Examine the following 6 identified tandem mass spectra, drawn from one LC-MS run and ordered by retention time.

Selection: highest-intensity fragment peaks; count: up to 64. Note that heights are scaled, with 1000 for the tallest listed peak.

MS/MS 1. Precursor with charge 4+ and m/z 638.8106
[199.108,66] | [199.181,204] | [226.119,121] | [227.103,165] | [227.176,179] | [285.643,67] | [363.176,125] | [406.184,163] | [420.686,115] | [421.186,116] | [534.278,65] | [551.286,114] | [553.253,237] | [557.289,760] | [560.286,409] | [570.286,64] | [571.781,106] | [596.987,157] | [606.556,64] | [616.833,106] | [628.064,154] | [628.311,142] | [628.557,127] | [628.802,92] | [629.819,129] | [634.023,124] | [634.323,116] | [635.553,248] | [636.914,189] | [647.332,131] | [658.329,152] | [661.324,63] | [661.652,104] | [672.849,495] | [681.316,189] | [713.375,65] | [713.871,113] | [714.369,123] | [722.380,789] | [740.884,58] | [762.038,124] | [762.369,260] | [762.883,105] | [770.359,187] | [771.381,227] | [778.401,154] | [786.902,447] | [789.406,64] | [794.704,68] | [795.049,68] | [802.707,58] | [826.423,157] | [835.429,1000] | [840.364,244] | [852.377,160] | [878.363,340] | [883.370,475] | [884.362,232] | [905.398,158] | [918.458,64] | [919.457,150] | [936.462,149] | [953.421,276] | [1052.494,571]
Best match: (carb)-PQHFQSDPEVASLPRRDGDTEK, fairly confident
Chemical formula: C107H166N34O39
Precursor error: +3.2 ppm
Species: Homo sapiens
Residues whose order the peaks leave open: P1-Q2, S6-D7, A11-E21
Fragment annotation:
[199.108,66] [int. PE-28] | [199.181,204] [unknown] | [226.119,121] [unknown] | [227.103,165] [int. PE] | [227.176,179] [unknown] | [285.643,67] [unknown] | [363.176,125] [unknown] | [406.184,163] [b3] | [420.686,115] [unknown] | [421.186,116] [unknown] | [534.278,65] [unknown] | [551.286,114] [unknown] | [553.253,237] [b4] | [557.289,760] [y15^3+] | [560.286,409] [unknown] | [570.286,64] [unknown] | [571.781,106] [y20^4+] | [596.987,157] [unknown] | [606.556,64] [unknown] | [616.833,106] [unknown] | [628.064,154] [unknown] | [628.311,142] [unknown] | [628.557,127] [unknown] | [628.802,92] [unknown] | [629.819,129] [unknown] | [634.023,124] [unknown] | [634.323,116] [unknown] | [635.553,248] [unknown] | [636.914,189] [unknown] | [647.332,131] [unknown] | [658.329,152] [unknown] | [661.324,63] [unknown] | [661.652,104] [unknown] | [672.849,495] [y12^2+] | [681.316,189] [b5] | [713.375,65] [y13-18^2+] | [713.871,113] [y13-17^2+] | [714.369,123] [y13-17^2+ iso1] | [722.380,789] [y13^2+] | [740.884,58] [unknown] | [762.038,124] [y20^3+] | [762.369,260] [y20^3+ iso1] | [762.883,105] [unknown] | [770.359,187] [unknown] | [771.381,227] [unknown] | [778.401,154] [unknown] | [786.902,447] [y14^2+] | [789.406,64] [unknown] | [794.704,68] [unknown] | [795.049,68] [unknown] | [802.707,58] [b21^3+] | [826.423,157] [y15-18^2+] | [835.429,1000] [y15^2+] | [840.364,244] [unknown] | [852.377,160] [unknown] | [878.363,340] [unknown] | [883.370,475] [b7] | [884.362,232] [unknown] | [905.398,158] [unknown] | [918.458,64] [unknown] | [919.457,150] [unknown] | [936.462,149] [y17^2+] | [953.421,276] [unknown] | [1052.494,571] [unknown]

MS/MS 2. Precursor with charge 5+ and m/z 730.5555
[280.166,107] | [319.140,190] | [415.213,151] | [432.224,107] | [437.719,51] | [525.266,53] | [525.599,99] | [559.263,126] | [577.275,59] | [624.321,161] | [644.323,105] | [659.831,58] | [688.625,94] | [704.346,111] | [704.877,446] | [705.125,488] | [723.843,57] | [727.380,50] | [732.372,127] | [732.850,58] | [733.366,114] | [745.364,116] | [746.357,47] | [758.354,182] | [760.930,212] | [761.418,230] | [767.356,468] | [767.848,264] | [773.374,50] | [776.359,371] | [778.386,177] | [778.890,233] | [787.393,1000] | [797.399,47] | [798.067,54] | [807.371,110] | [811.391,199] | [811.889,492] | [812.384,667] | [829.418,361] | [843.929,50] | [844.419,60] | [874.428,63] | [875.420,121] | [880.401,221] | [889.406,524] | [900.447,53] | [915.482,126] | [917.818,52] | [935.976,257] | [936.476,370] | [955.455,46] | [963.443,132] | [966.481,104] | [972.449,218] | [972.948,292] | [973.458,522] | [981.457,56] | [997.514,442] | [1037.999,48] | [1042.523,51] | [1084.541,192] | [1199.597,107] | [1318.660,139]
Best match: EGPVGPHRMQNGFGSPEPSLPGTPHSPAPPSGGTWK with an M+1 precursor, fairly confident
Chemical formula: C161H239N47O49S
Species: Homo sapiens
Residues whose order the peaks leave open: E1-F13, P16-E17, P18-S19, P21-T23, P24-H25, P30-K36
Fragment annotation:
[280.166,107] [unknown] | [319.140,190] [int. NGF] | [415.213,151] [y8^2+] | [432.224,107] [unknown] | [437.719,51] [unknown] | [525.266,53] [y16^3+] | [525.599,99] [y16^3+ iso1] | [559.263,126] [unknown] | [577.275,59] [int. PGTPHS] | [624.321,161] [y19^3+] | [644.323,105] [unknown] | [659.831,58] [y13^2+] | [688.625,94] [unknown] | [704.346,111] [b13^2+] | [704.877,446] [unknown] | [705.125,488] [unknown] | [723.843,57] [b14-18^2+] | [727.380,50] [unknown] | [732.372,127] [y7] | [732.850,58] [b14^2+] | [733.366,114] [unknown] | [745.364,116] [unknown] | [746.357,47] [unknown] | [758.354,182] [unknown] | [760.930,212] [unknown] | [761.418,230] [unknown] | [767.356,468] [b15-18^2+] | [767.848,264] [b15-17^2+] | [773.374,50] [unknown] | [776.359,371] [b15^2+] | [778.386,177] [y16-18^2+] | [778.890,233] [y16-17^2+] | [787.393,1000] [y16^2+] | [797.399,47] [unknown] | [798.067,54] [unknown] | [807.371,110] [unknown] | [811.391,199] [unknown] | [811.889,492] [unknown] | [812.384,667] [y8-17] | [829.418,361] [y8] | [843.929,50] [y17^2+] | [844.419,60] [unknown] | [874.428,63] [unknown] | [875.420,121] [unknown] | [880.401,221] [b17-18^2+] | [889.406,524] [b17^2+] | [900.447,53] [y9] | [915.482,126] [unknown] | [917.818,52] [unknown] | [935.976,257] [y19^2+] | [936.476,370] [y19^2+ iso1] | [955.455,46] [unknown] | [963.443,132] [unknown] | [966.481,104] [unknown] | [972.449,218] [b19-18^2+] | [972.948,292] [b19-17^2+] | [973.458,522] [b19-17^2+ iso1] | [981.457,56] [b19^2+] | [997.514,442] [y10] | [1037.999,48] [b20^2+] | [1042.523,51] [unknown] | [1084.541,192] [y11] | [1199.597,107] [unknown] | [1318.660,139] [y13]

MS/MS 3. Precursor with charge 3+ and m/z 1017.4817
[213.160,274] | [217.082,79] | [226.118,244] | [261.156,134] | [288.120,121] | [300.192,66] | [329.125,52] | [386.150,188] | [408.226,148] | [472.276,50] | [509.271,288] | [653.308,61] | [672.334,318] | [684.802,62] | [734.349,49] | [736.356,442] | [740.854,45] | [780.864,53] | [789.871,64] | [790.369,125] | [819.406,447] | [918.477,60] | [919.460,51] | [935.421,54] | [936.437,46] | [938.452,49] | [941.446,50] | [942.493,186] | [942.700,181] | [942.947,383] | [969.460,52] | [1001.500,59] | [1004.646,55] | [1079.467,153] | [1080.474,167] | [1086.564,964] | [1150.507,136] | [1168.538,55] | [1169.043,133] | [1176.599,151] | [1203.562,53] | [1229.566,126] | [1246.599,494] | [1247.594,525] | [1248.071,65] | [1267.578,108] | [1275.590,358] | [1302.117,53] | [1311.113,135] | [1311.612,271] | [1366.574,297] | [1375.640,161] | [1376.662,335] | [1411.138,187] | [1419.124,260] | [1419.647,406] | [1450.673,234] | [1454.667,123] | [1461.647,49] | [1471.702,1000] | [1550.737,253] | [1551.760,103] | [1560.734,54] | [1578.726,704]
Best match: VLSEAGSAARFSC(cam)NQPQC(cam)PAVFYTFNK with an M+1 precursor, fairly confident
Chemical formula: C134H201N37O41S2
Species: Homo sapiens
Residues whose order the peaks leave open: V1-L2, G6-S7, A8-R10, F11-S12, C13-N14, P16-Q17, P19-A20, N26-K27
Fragment annotation:
[213.160,274] [b2] | [217.082,79] [int. SE] | [226.118,244] [int. QP] | [261.156,134] [y2] | [288.120,121] [int. SEA] | [300.192,66] [b3] | [329.125,52] [int. C(cam)PA] | [386.150,188] [int. PQC(cam)] | [408.226,148] [y3] | [472.276,50] [unknown] | [509.271,288] [y4] | [653.308,61] [int. PQC(cam)PAV] | [672.334,318] [y5] | [684.802,62] [unknown] | [734.349,49] [unknown] | [736.356,442] [y12^2+] | [740.854,45] [unknown] | [780.864,53] [b15-18^2+] | [789.871,64] [b15^2+] | [790.369,125] [b15^2+ iso1] | [819.406,447] [y6] | [918.477,60] [y7] | [919.460,51] [unknown] | [935.421,54] [unknown] | [936.437,46] [unknown] | [938.452,49] [unknown] | [941.446,50] [unknown] | [942.493,186] [b10] | [942.700,181] [unknown] | [942.947,383] [unknown] | [969.460,52] [unknown] | [1001.500,59] [unknown] | [1004.646,55] [unknown] | [1079.467,153] [unknown] | [1080.474,167] [unknown] | [1086.564,964] [y9] | [1150.507,136] [unknown] | [1168.538,55] [unknown] | [1169.043,133] [unknown] | [1176.599,151] [b12] | [1203.562,53] [y20^2+] | [1229.566,126] [y10-17] | [1246.599,494] [y10] | [1247.594,525] [y10 iso1] | [1248.071,65] [unknown] | [1267.578,108] [unknown] | [1275.590,358] [y22^2+] | [1302.117,53] [y23-18^2+] | [1311.113,135] [y23^2+] | [1311.612,271] [y23^2+ iso1] | [1366.574,297] [unknown] | [1375.640,161] [y24^2+] | [1376.662,335] [unknown] | [1411.138,187] [unknown] | [1419.124,260] [y25^2+] | [1419.647,406] [unknown] | [1450.673,234] [b14] | [1454.667,123] [y12-17] | [1461.647,49] [unknown] | [1471.702,1000] [y12] | [1550.737,253] [a15] | [1551.760,103] [unknown] | [1560.734,54] [b15-18] | [1578.726,704] [b15]

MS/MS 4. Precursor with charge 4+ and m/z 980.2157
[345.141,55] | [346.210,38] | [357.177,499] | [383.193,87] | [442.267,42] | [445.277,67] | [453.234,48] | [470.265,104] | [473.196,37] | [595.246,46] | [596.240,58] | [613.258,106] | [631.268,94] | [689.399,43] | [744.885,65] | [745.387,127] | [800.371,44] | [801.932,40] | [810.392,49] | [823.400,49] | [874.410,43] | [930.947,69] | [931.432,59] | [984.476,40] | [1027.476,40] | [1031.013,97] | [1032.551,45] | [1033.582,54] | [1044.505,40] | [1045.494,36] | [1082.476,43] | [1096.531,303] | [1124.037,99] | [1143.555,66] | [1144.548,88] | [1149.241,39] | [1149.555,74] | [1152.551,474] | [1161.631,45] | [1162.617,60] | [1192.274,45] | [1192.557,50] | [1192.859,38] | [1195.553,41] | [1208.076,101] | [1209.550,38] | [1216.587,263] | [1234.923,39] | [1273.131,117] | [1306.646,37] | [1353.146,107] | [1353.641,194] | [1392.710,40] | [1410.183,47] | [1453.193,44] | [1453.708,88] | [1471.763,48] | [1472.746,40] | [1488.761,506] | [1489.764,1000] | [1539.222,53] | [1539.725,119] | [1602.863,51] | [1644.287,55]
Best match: SQEGAGTPLGDSLC(cam)IQGGESLLEAQPRPFRC(cam)NQC(cam)GK, fairly confident
Chemical formula: C161H261N51O57S3
Precursor error: +2.1 ppm
Species: Homo sapiens
Residues whose order the peaks leave open: S1-Q2, G4-A5, G6-T7, P8-L9, G10-D11, S12-L13, G18-E19, S20-L21, E23-K36
Fragment annotation:
[345.141,55] [b3] | [346.210,38] [unknown] | [357.177,499] [unknown] | [383.193,87] [int. PLGD] | [442.267,42] [unknown] | [445.277,67] [unknown] | [453.234,48] [unknown] | [470.265,104] [unknown] | [473.196,37] [b5] | [595.246,46] [unknown] | [596.240,58] [unknown] | [613.258,106] [b7-18] | [631.268,94] [b7] | [689.399,43] [unknown] | [744.885,65] [unknown] | [745.387,127] [unknown] | [800.371,44] [unknown] | [801.932,40] [unknown] | [810.392,49] [unknown] | [823.400,49] [b9-18] | [874.410,43] [y14^2+] | [930.947,69] [y15^2+] | [931.432,59] [unknown] | [984.476,40] [unknown] | [1027.476,40] [unknown] | [1031.013,97] [y17^2+] | [1032.551,45] [unknown] | [1033.582,54] [unknown] | [1044.505,40] [unknown] | [1045.494,36] [unknown] | [1082.476,43] [b12-18] | [1096.531,303] [y29^3+] | [1124.037,99] [y19^2+] | [1143.555,66] [y20-18^2+] | [1144.548,88] [unknown] | [1149.241,39] [y31^3+] | [1149.555,74] [unknown] | [1152.551,474] [y20^2+] | [1161.631,45] [unknown] | [1162.617,60] [unknown] | [1192.274,45] [unknown] | [1192.557,50] [unknown] | [1192.859,38] [unknown] | [1195.553,41] [b13-18] | [1208.076,101] [y21-17^2+] | [1209.550,38] [unknown] | [1216.587,263] [y21^2+] | [1234.923,39] [y34^3+] | [1273.131,117] [y22^2+] | [1306.646,37] [unknown] | [1353.146,107] [y23^2+] | [1353.641,194] [y23^2+ iso1] | [1392.710,40] [unknown] | [1410.183,47] [unknown] | [1453.193,44] [y25^2+] | [1453.708,88] [unknown] | [1471.763,48] [unknown] | [1472.746,40] [unknown] | [1488.761,506] [unknown] | [1489.764,1000] [unknown] | [1539.222,53] [y27^2+] | [1539.725,119] [y27^2+ iso1] | [1602.863,51] [unknown] | [1644.287,55] [y29^2+]

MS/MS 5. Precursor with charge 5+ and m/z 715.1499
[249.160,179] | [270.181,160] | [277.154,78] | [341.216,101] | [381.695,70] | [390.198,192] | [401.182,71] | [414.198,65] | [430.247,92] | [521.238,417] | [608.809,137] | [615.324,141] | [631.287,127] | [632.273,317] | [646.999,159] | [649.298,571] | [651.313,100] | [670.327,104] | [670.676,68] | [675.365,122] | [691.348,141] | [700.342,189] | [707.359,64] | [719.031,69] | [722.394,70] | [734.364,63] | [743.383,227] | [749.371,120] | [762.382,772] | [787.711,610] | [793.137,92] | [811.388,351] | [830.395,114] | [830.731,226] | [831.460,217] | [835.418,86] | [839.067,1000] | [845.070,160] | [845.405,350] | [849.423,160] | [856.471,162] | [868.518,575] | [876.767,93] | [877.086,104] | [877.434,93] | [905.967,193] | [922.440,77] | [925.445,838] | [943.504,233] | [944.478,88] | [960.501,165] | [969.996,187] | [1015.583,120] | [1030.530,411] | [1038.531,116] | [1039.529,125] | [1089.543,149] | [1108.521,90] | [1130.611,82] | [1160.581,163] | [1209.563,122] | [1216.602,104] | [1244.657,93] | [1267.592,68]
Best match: MRLTIPC(cam)RALTC(cam)SHLQC(cam)FDATLYIQMNEK with an M+1 precursor, fairly confident
Chemical formula: C152H248N44O45S5
Species: Homo sapiens
Residues whose order the peaks leave open: M1-H14, N27-K29
Fragment annotation:
[249.160,179] [int. LY-28] | [270.181,160] [unknown] | [277.154,78] [int. LY] | [341.216,101] [unknown] | [381.695,70] [y6^2+] | [390.198,192] [y3] | [401.182,71] [unknown] | [414.198,65] [unknown] | [430.247,92] [unknown] | [521.238,417] [y4] | [608.809,137] [unknown] | [615.324,141] [unknown] | [631.287,127] [y5-18] | [632.273,317] [y5-17] | [646.999,159] [b16^3+] | [649.298,571] [y5] | [651.313,100] [unknown] | [670.327,104] [unknown] | [670.676,68] [unknown] | [675.365,122] [unknown] | [691.348,141] [unknown] | [700.342,189] [b17^3+] | [707.359,64] [unknown] | [719.031,69] [unknown] | [722.394,70] [unknown] | [734.364,63] [unknown] | [743.383,227] [unknown] | [749.371,120] [b18^3+] | [762.382,772] [y6] | [787.711,610] [b19^3+] | [793.137,92] [unknown] | [811.388,351] [b20^3+] | [830.395,114] [unknown] | [830.731,226] [unknown] | [831.460,217] [unknown] | [835.418,86] [unknown] | [839.067,1000] [unknown] | [845.070,160] [b21^3+] | [845.405,350] [b21^3+ iso1] | [849.423,160] [b14^2+] | [856.471,162] [unknown] | [868.518,575] [unknown] | [876.767,93] [unknown] | [877.086,104] [unknown] | [877.434,93] [unknown] | [905.967,193] [b15^2+] | [922.440,77] [unknown] | [925.445,838] [y7] | [943.504,233] [unknown] | [944.478,88] [unknown] | [960.501,165] [unknown] | [969.996,187] [b16^2+] | [1015.583,120] [unknown] | [1030.530,411] [unknown] | [1038.531,116] [y8] | [1039.529,125] [y8 iso1] | [1089.543,149] [unknown] | [1108.521,90] [unknown] | [1130.611,82] [unknown] | [1160.581,163] [unknown] | [1209.563,122] [unknown] | [1216.602,104] [unknown] | [1244.657,93] [unknown] | [1267.592,68] [unknown]
Further peaks fit a co-eluting peptide: DVWSSIQGQWPK, charge 2, m/z 715.86; its peaks: b3 401.182, y3 430.247, y5 615.324, y6 743.383, y7 856.471, y8 943.504, y9 1030.530

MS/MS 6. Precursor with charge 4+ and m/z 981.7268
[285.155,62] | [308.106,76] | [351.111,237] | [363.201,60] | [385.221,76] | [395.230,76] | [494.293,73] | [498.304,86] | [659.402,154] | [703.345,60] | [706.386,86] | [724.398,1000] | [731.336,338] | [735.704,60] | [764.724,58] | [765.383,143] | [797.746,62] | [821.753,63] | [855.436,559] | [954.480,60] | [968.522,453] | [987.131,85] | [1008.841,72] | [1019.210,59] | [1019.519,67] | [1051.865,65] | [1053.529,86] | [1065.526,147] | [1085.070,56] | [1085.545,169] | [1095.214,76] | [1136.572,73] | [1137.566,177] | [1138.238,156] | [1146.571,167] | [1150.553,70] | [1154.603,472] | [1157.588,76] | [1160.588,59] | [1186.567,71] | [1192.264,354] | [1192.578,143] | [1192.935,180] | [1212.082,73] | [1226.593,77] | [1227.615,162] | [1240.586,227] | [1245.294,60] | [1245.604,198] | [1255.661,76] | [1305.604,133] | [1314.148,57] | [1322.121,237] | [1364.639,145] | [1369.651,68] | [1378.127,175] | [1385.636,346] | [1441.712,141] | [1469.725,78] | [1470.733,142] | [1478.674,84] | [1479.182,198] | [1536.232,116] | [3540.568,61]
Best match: (carb)-FC(cam)YQETPGPREALSRLQELC(cam)YQWLMPELHTK, fairly confident
Chemical formula: C174H263N47O51S3
Precursor error: +4.8 ppm
Species: Homo sapiens
Residues whose order the peaks leave open: F1-C2, Q4-E5, T6-Q22, P26-E27, H29-K31
Fragment annotation:
[285.155,62] [unknown] | [308.106,76] [unknown] | [351.111,237] [b2] | [363.201,60] [unknown] | [385.221,76] [y3] | [395.230,76] [unknown] | [494.293,73] [unknown] | [498.304,86] [y4] | [659.402,154] [unknown] | [703.345,60] [unknown] | [706.386,86] [y6-18] | [724.398,1000] [y6] | [731.336,338] [unknown] | [735.704,60] [unknown] | [764.724,58] [unknown] | [765.383,143] [unknown] | [797.746,62] [unknown] | [821.753,63] [unknown] | [855.436,559] [y7] | [954.480,60] [unknown] | [968.522,453] [y8] | [987.131,85] [unknown] | [1008.841,72] [unknown] | [1019.210,59] [unknown] | [1019.519,67] [unknown] | [1051.865,65] [y26^3+] | [1053.529,86] [unknown] | [1065.526,147] [unknown] | [1085.070,56] [unknown] | [1085.545,169] [unknown] | [1095.214,76] [unknown] | [1136.572,73] [unknown] | [1137.566,177] [y28^3+] | [1138.238,156] [unknown] | [1146.571,167] [unknown] | [1150.553,70] [unknown] | [1154.603,472] [y9] | [1157.588,76] [y18-18^2+] | [1160.588,59] [unknown] | [1186.567,71] [unknown] | [1192.264,354] [unknown] | [1192.578,143] [unknown] | [1192.935,180] [unknown] | [1212.082,73] [unknown] | [1226.593,77] [unknown] | [1227.615,162] [unknown] | [1240.586,227] [unknown] | [1245.294,60] [unknown] | [1245.604,198] [unknown] | [1255.661,76] [unknown] | [1305.604,133] [unknown] | [1314.148,57] [y21-18^2+] | [1322.121,237] [unknown] | [1364.639,145] [unknown] | [1369.651,68] [unknown] | [1378.127,175] [unknown] | [1385.636,346] [b22^2+] | [1441.712,141] [unknown] | [1469.725,78] [y24-17^2+] | [1470.733,142] [unknown] | [1478.674,84] [b23^2+] | [1479.182,198] [b23^2+ iso1] | [1536.232,116] [unknown] | [3540.568,61] [unknown]

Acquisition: The sample was taken from Homo sapiens. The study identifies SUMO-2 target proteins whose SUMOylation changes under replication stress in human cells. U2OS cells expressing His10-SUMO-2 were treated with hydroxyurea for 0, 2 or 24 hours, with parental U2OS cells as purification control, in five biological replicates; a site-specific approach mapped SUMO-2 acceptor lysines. Sample conditions: strain: U2OS; treatment: hydroxyurea; time: 2 h; extract: His10-SUMO-2 conjugate purification (denaturing). For digestion, trypsin was used. Fragmentation used: HCD.